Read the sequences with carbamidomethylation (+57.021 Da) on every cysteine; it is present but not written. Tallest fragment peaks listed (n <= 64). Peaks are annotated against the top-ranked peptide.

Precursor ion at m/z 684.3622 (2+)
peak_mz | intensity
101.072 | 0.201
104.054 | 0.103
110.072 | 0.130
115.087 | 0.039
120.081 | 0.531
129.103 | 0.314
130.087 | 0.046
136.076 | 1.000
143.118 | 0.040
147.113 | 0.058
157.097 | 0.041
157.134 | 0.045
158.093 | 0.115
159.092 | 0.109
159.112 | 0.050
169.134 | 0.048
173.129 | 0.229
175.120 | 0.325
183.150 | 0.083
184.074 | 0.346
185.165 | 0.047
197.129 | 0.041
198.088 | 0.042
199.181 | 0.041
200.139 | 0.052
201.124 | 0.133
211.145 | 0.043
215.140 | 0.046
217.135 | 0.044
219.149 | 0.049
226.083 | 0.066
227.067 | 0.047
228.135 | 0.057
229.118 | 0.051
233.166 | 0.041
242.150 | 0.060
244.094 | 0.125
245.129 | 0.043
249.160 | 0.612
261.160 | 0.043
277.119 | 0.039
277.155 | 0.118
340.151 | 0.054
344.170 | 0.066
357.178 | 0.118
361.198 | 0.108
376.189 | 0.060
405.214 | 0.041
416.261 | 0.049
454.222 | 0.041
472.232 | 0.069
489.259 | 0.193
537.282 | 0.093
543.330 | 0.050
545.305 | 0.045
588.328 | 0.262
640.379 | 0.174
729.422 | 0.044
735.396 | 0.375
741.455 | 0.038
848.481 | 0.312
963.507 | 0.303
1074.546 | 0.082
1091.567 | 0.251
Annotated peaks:
m/z 136.076: imm Y
m/z 249.160: a2
m/z 120.081: imm F
m/z 735.396: y5
m/z 175.120: y1
m/z 848.481: y6
m/z 963.507: y7
m/z 588.328: y4
m/z 1091.567: y8
m/z 101.072: imm Q
m/z 489.259: y3
m/z 201.124: int. DL-CO
m/z 244.094: int. QD
m/z 277.155: b2
m/z 357.178: int. LQD
m/z 158.093: y1-NH3
m/z 159.092: imm W
m/z 361.198: y2
m/z 537.282: y8-H2O++
m/z 1074.546: y8-NH3
m/z 472.232: y3-NH3
m/z 344.170: y2-NH3
m/z 376.189: int. DLF
m/z 242.150: int. LQ
m/z 228.135: int. VQ
m/z 200.139: int. VQ-CO
m/z 229.118: int. DL
m/z 261.160: int. LF
m/z 233.166: int. LF-CO
m/z 405.214: b3
Best candidate: YLQDLFVQWR
Probability correct: 99%
Mods: none
Theoretical neutral mass: 1366.7034 Da
Error: +4.7 ppm
Explained intensity: 69%
Backbone bonds with an ion: 8 of 9
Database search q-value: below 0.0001
Precursor neutral mass: 1366.710 Da
Order taken from the database: Y1-L2

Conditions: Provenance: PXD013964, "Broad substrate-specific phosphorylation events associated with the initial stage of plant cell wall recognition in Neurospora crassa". Sample organism: Neurospora crassa. Sample conditions: strain: FGSC 2489; genotype: wild type; medium: Vogel's salts, pre-grown on 2% sucrose; treatment: D-xylose; dose: 2 mM; time: 2 minute. The enzyme used for digestion was trypsin. The mass spectrometer was Q Exactive.